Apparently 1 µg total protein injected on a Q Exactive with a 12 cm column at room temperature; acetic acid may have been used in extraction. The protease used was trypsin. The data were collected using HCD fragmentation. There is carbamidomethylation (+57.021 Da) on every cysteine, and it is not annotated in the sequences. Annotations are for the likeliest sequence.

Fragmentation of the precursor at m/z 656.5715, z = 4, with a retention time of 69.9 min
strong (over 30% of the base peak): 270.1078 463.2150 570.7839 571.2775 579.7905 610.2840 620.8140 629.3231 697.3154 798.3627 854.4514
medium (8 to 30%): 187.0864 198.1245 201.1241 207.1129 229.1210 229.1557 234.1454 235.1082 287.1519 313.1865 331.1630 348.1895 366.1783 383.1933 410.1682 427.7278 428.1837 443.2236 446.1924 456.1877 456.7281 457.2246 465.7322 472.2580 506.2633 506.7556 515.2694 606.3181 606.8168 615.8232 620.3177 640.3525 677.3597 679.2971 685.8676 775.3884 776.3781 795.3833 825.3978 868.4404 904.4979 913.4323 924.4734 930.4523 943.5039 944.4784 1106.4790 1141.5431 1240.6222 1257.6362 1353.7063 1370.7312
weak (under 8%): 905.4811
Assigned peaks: y2 +SK = 234.1454 | y3 +N = 348.1895 | y4 +D = 463.2150 | y5 +F = 610.2840 | y6 +S = 697.3154 | y7 +T = 798.3627 | b7 = 930.4523 | b7++ = 465.7322 | b8++ +V = 515.2694 | b9++ +E = 579.7905 | b10 +V = 1257.6362 | b10++ = 629.3231 | b11 +L = 1370.7312 | b11++ = 685.8676 | y3-NH3 = 331.1630 | y4-NH3 = 446.1924 | y6-H2O = 679.2971 | b6-H2O = 775.3884 | b6-NH3 = 776.3781 | b7-NH3 = 913.4323 | b7-H2O++ = 456.7281 | b7-NH3++ = 457.2246 | b8-H2O++ = 506.2633 | b8-NH3++ = 506.7556 | b9-NH3 = 1141.5431 | b9-H2O++ = 570.7839 | b9-NH3++ = 571.2775 | b10-NH3 = 1240.6222 | b10-H2O++ = 620.3177 | b10-NH3++ = 620.8140 | b11-NH3 = 1353.7063 | b11-NH3++ = 677.3597 | a2 = 287.1519 | internal LD-CO = 201.1241 | internal SF-CO = 207.1129 | internal LD = 229.1210 | internal SF = 235.1082 | internal PGD = 270.1078 | internal HLD = 366.1783 | internal LPGD = 383.1933 | internal PGDW = 456.1877
Call: QWLHLDHVEVLPGDWTSFDNSK (very high, 99%)
Modified residues: none
Formula: C120H171N31O36
Monoisotopic mass: 2622.2503 Da
Precursor error: +2.5 ppm
Share of listed intensity explained: 78%
Cleavages seen: 11 of 21
Neutral mass: 2622.257 Da